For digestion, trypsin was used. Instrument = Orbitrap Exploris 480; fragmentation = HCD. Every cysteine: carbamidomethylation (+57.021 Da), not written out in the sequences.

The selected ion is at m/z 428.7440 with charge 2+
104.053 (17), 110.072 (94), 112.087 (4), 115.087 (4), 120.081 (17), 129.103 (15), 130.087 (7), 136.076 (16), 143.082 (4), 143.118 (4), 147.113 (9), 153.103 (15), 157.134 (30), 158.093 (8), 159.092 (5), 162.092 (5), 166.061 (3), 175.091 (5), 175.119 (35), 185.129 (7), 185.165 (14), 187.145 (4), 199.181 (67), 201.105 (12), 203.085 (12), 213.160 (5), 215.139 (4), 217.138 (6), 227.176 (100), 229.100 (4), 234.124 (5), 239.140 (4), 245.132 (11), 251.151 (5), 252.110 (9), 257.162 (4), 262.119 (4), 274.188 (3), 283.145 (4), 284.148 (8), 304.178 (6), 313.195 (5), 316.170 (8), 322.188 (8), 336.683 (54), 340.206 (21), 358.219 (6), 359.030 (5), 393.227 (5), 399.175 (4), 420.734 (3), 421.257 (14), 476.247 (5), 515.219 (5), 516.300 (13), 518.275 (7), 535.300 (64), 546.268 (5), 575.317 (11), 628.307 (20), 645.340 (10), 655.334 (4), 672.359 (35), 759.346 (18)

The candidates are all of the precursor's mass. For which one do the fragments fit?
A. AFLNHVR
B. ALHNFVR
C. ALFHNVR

(B)
Matched b and y fragment ions: 3 for A, 9 for B and 6 for C.

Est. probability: 99%
Explained peaks: imm. H = 110.072; imm. R-17 = 112.087; imm. F = 120.081; a2 = 157.134; y1-17 = 158.093; y1 = 175.119; b2 = 185.129; int(NF-28) = 234.124; int(LH) = 251.151; int(HN) = 252.110; y2-17 = 257.162; int(NF) = 262.119; y2 = 274.188; b5-18(2+) = 283.145; b3-18 = 304.178; b3 = 322.188; y5(2+) = 336.683; y6(2+) = 393.227; y3 = 421.257; y4-17 = 518.275; y4 = 535.300; y5-17 = 655.334; y5 = 672.359